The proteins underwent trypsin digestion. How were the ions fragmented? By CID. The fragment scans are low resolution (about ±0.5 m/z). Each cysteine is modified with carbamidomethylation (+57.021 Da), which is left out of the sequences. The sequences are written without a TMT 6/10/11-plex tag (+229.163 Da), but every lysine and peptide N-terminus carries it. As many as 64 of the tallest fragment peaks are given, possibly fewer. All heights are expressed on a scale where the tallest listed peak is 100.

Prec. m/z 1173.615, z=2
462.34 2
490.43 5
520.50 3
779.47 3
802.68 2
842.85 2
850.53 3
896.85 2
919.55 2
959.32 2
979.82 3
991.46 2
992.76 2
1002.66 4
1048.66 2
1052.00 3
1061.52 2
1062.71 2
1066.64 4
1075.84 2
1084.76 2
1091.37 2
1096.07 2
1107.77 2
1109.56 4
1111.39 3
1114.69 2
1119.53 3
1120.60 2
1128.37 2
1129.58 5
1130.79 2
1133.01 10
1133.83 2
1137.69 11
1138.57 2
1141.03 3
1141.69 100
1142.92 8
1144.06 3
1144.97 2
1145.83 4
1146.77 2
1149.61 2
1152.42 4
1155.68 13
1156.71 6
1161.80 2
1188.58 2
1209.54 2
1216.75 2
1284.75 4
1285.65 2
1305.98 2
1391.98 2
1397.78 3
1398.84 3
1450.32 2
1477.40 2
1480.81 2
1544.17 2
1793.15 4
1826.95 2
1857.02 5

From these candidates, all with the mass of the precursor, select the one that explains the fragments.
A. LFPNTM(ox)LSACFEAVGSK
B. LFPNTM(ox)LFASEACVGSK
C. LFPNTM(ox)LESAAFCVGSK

B - LFPNTM(ox)LFASEACVGSK. Tally of matched b and y ions: 10 for A, 15 for B and 11 for C.

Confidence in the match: secure
Fragment ions: y3 = 520.50; y5 = 779.47; y6 = 850.53; y8 = 1066.64; y9 = 1137.69; y10 = 1284.75; y11 = 1397.78; y15 = 1857.02; y16++ = 1002.66; b2 = 490.43; b5 = 802.68; b7 = 1062.71; b14 = 1826.95; y8-H2O = 1048.66; a2 = 462.34; y9 13C = 1138.57; y10 13C = 1285.65; y11 13C = 1398.84